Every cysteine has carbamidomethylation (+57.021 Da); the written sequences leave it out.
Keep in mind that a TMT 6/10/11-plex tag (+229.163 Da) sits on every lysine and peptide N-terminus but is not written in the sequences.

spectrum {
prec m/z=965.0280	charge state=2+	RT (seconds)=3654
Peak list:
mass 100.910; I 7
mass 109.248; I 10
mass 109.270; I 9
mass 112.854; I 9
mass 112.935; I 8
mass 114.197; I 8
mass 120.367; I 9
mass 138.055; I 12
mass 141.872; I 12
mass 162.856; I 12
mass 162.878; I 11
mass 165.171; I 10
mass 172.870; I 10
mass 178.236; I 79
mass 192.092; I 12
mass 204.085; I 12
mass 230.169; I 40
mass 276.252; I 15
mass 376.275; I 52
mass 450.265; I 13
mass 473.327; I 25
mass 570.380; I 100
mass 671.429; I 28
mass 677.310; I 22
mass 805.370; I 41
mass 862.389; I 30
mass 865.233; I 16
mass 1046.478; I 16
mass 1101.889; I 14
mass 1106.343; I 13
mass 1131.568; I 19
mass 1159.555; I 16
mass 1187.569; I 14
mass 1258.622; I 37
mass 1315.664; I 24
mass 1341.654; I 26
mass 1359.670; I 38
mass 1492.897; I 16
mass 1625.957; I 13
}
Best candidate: GTCEQGPSIVTPPK
Certainty: 0.99
Precursor mass error: -1.5 ppm | Explained intensity: 57% | Bond coverage: 9 of 13 | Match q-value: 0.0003 | Taxon: Felis catus | Observed mass: 1928.041 Da | Order taken from the database: G1-E4, P7-S8
Interpreted peaks:
m/z 230.17: cleaved tag
m/z 376.28: y1
m/z 473.33: y2
m/z 570.38: y3
m/z 671.43: y4
m/z 677.31: b4
m/z 805.37: b5
m/z 862.39: b6
m/z 1046.48: b8
m/z 1131.57: a9
m/z 1159.56: b9
m/z 1258.62: b10
m/z 1341.65: b11-18
m/z 1359.67: b11

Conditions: The sample was prepared from Felis catus. Conditions of this sample: material: kidney cortex. The enzyme used for digestion was trypsin. Instrument: Orbitrap Fusion Lumos.